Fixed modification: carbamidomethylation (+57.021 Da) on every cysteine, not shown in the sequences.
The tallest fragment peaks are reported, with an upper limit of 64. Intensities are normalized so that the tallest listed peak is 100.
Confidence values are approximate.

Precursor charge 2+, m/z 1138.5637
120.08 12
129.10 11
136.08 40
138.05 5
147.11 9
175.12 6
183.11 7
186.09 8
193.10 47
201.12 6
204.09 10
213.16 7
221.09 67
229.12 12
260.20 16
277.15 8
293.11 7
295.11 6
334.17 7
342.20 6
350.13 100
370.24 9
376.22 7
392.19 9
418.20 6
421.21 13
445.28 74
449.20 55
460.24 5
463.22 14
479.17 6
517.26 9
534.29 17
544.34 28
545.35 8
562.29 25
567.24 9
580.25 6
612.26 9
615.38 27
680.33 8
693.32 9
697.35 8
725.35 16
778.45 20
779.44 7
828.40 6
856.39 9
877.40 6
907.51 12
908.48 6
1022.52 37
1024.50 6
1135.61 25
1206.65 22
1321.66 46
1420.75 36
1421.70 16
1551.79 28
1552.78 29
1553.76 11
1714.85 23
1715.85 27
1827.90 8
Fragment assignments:
- y1+ +K, 147.11
- y2+ +L, 260.20
- y4+ +GQ, 445.28
- y5+ +V, 544.34
- y6+ +A, 615.38
- y7+ +Y, 778.45
- y8+ +E, 907.51
- y9+ +D, 1022.52
- y10+ +I, 1135.61
- y11+ +A, 1206.65
- y12+ +D, 1321.66
- y13+ +V, 1420.75
- y14+ +M, 1551.79
- y15+ +Y, 1714.85
- y16+ +L, 1827.90
- b2+ +GY, 221.09
- b3+ +E, 350.13
- b4+ +V, 449.20
- b5+ +L, 562.29
- b6+ +Y, 725.35
- b7+ +M, 856.39
- y1-H2O+, 129.10
- y3-H2O+, 370.24
- a2+, 193.10
- a4+, 421.21
- a5+, 534.29
- a6+, 697.35
- a7+, 828.40
- int. GQ, 186.09
- int. EV-CO, 201.12
- int. VL, 213.16
- int. EV, 229.12
- int. LY, 277.15
- int. YE, 293.11
- int. YM, 295.11
- int. YAV, 334.17
- int. EVL, 342.20
- int. VLY, 376.22
- int. EYAV, 463.22
- int. DEYA, 479.17
- imm(Y), 136.08
- y14+ isotope, 1552.78
- y15+ isotope, 1715.85
Suggested sequence: GYEVLYMVDAIDEYAVGQLK
Conf.: secure
Elemental formula: C104H158N22O33S | Theoretical neutral mass: 2275.1082 Da | Mass error: +2.0 ppm | Bond coverage: 17 of 19 | Measured neutral mass: 2275.113 Da | Stretches of unproven order: G1-Y2, G17-Q18

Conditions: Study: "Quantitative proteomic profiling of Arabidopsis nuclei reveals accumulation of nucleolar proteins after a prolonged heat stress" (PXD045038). Organism: Arabidopsis thaliana. Proteins were subjected to digestion with trypsin. The mass spectrometer was Q Exactive Plus.